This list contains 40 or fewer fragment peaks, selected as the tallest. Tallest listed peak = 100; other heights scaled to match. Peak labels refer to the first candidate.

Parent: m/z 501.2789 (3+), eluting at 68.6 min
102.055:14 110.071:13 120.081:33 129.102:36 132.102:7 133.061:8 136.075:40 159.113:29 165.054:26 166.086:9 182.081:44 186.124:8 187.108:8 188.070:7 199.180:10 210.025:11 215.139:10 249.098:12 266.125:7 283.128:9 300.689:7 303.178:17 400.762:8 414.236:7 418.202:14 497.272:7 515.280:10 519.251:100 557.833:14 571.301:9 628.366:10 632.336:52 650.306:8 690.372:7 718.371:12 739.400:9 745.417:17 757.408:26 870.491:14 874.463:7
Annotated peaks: 303.178 -> y2+ +RQ | 418.202 -> y3+ +D | 519.251 -> y4+ +T | 632.336 -> y5+ +I | 745.417 -> y6+ +I | 874.463 -> y7+ +E | 186.124 -> b2+ +GK | 414.236 -> b4+ +ID | 515.280 -> b5+ +T | 628.366 -> b6+ +I | 757.408 -> b7+ +E | 870.491 -> b8+ +I | 497.272 -> b5-H2O+ | 739.400 -> b7-H2O+ | 215.139 -> int TI | 102.055 -> imm E
Proposed peptides:
1) GKIDTIEIITDRQ: 99%
Chemical formula: C64H112N18O23 | Error: +0.1 ppm | Bond coverage: 9 of 12 | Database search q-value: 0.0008 | Source protein: Heterogeneous nuclear ribonucleoproteins A2/B1 (HNRNPA2B1, P22626) | Peptide ends: one end was not made by the enzyme

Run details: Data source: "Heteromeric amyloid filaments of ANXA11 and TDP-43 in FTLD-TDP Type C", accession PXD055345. Species: Homo sapiens. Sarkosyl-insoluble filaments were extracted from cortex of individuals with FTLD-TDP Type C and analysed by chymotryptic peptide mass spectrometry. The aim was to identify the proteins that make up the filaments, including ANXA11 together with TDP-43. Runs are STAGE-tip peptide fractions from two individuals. Conditions of this sample: material: prefrontal cortex, sarkosyl-insoluble filament extract; clinical group: FTLD-TDP type C; extract: sarkosyl-insoluble, chymotrypsin digest; fraction: 4. Enzyme used for proteolysis: chymotrypsin. Fragmentation: HCD; instrument: Q Exactive Plus.